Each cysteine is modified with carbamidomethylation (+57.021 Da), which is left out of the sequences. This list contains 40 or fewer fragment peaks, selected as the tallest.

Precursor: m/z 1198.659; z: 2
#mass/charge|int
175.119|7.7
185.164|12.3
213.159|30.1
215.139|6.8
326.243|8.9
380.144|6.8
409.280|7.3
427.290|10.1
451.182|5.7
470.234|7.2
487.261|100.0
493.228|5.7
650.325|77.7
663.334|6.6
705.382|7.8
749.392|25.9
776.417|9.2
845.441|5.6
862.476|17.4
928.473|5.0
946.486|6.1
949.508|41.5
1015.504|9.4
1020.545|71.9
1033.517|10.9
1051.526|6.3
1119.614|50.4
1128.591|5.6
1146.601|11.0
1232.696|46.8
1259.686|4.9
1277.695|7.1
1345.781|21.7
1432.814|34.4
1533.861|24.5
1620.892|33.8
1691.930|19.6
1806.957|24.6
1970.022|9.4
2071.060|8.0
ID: VLITYDASTSLLVASLVYPSQR (99%)
PTMs: none
Elemental formula: C109H178N26O34
Theoretical neutral mass: 2395.2999 Da
Backbone bonds with an ion: 18 of 21
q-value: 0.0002
Protein's organism: Glycine max
Neutral mass: 2395.303 Da
Assignments:
m/z 175.12: y1
m/z 185.16: a2
m/z 213.16: b2
m/z 215.14: internal IT
m/z 326.24: b3
m/z 380.14: internal TYD
m/z 409.28: b4-H2O
m/z 427.29: b4
m/z 451.18: internal TYDA
m/z 470.23: y4-NH3
m/z 487.26: y4
m/z 493.23: internal ITYD
m/z 650.33: y5
m/z 705.38: b6
m/z 749.39: y6
m/z 776.42: b7
m/z 845.44: b8-H2O
m/z 862.48: y7
m/z 946.49: b9-H2O
m/z 949.51: y8
m/z 1020.55: y9
m/z 1033.52: b10-H2O
m/z 1051.53: b10
m/z 1119.61: y10
m/z 1146.60: b11-H2O
m/z 1232.70: y11
m/z 1259.69: b12-H2O
m/z 1277.70: b12
m/z 1345.78: y12
m/z 1432.81: y13
m/z 1533.86: y14
m/z 1620.89: y15
m/z 1691.93: y16
m/z 1806.96: y17
m/z 1970.02: y18
m/z 2071.06: y19

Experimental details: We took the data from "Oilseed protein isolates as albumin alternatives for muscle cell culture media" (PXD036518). The protein sample was treated with trypsin for digestion. MS instrument: Orbitrap Exploris 480 | fragmentation: HCD.